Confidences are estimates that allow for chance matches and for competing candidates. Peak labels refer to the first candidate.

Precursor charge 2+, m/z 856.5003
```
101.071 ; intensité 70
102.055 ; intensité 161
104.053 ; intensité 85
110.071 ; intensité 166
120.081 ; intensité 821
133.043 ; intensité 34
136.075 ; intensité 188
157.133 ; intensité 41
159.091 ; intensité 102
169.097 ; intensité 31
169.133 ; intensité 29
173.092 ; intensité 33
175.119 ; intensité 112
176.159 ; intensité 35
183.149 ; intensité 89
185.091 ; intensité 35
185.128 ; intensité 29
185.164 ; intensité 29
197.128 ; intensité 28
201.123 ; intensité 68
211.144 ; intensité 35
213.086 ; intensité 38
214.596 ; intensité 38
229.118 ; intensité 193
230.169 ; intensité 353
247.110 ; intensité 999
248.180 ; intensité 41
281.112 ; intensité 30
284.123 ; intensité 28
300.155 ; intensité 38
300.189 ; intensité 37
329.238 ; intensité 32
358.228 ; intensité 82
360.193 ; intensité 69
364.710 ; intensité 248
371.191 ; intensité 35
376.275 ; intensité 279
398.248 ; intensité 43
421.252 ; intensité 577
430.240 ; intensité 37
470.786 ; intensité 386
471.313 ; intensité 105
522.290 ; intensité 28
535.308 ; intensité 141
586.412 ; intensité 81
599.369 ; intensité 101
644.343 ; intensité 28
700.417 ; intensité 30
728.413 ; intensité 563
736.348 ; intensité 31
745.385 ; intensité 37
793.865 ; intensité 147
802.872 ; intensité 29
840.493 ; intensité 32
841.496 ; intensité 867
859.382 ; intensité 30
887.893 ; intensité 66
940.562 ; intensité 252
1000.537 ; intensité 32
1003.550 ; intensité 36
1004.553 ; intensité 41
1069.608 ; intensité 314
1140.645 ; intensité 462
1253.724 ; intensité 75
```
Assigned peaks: 247.110 = y2 | 360.193 = y3 | 358.228 = b1 | 471.313 = b2 | 599.369 = b3 | 728.413 = b4 | 841.496 = b5 | 940.562 = b6 | 1069.608 = b7 | 1140.645 = b8 | 1253.724 = b9 | 700.417 = a4 | 157.133 = int. AI-CO | 183.149 = int. LP-CO | 185.128 = int. AI | 201.123 = int. VE-CO | 211.144 = int. LP | 229.118 = int. VE | 300.155 = int. VEA | 371.191 = int. IQE | 101.071 = imm. Q | 102.055 = imm. E | 104.053 = imm. M | 230.169 = whole tag
Call: [TMT6plex]-QIQELVEAIVLPM
Estimated confidence: 99%
Elemental formula: C75[13C]4H135N16[15N]O22S
Precursor error: +3.9 ppm
Species: Homo sapiens
Termini: one end was not made by the enzyme
Order not shown by the fragments: P12-M13

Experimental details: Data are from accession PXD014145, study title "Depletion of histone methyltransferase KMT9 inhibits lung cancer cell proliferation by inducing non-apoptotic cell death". Species sampled: Homo sapiens. The sample: strain: A549; material: cells; time: 3 days after transfection; medium: DMEM with 10% fetal calf serum; mixed conditions: siControl and siKMT9alpha knock-down, 4 replicates each. Protein digestion was performed with trypsin. The mass spectrometer used was Q Exactive, with HCD as the fragmentation method.